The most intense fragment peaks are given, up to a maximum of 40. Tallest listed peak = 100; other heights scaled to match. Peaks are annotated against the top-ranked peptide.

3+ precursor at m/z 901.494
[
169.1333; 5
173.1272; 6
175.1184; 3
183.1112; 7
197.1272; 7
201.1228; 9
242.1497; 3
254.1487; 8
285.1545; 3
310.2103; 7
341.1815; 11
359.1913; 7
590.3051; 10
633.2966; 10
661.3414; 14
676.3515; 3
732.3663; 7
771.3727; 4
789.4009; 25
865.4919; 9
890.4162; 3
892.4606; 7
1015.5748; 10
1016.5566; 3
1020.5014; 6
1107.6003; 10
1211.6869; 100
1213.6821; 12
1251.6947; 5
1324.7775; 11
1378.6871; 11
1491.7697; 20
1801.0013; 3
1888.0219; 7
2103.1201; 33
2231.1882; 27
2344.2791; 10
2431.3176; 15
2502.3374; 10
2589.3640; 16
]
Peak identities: 175.1184 -> y(1), 590.3051 -> y(5), 661.3414 -> y(6), 789.4009 -> y(7), 1015.5748 -> y(9), 1211.6869 -> y(11), 1324.7775 -> y(12), 1888.0219 -> y(17), 2103.1201 -> y(19), 2231.1882 -> y(20), 2344.2791 -> y(21), 2431.3176 -> y(22), 2502.3374 -> y(23), 1251.6947 -> y(23)^2, 2589.3640 -> y(24), 201.1228 -> b(2), 359.1913 -> b(4), 1378.6871 -> b(13), 1491.7697 -> b(14), 1801.0013 -> b(17), 1107.6003 -> y(20)-17^2, 183.1112 -> b(2)-18, 254.1487 -> b(3)-18, 341.1815 -> b(4)-18, 173.1272 -> a(2), 169.1333 -> int PV-28, 197.1272 -> int PV, 242.1497 -> int LQ, 310.2103 -> int LPV
Top hit: ISASLQSQSPEHLLPVLIQAAQLCR
Certainty: confident, 99%
Next best: nothing close
Modified residues: none; Formula: C118H200N34O36S; Intensity explained: 86%; Backbone bonds with an ion: 15 of 24; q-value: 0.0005; Organism: Homo sapiens; Order taken from the database: S7-Q8, S9-L13, P15-V16, A21-C24

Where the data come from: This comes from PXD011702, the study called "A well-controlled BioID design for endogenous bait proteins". Source organism: Homo sapiens. Conditions of this sample: strain: HCT116; material: cells; treatment: doxorubicin and biotin; dose: doxorubicin 1 µM; biotin 50 µM; time: 24 h; medium: McCoy's 5A with dialyzed FBS; extract: streptavidin enrichment of biotinylated proteins. Enzyme used for proteolysis: trypsin. The data come from Q Exactive. The software merged each recognised isotope cluster into one peak at charge 1.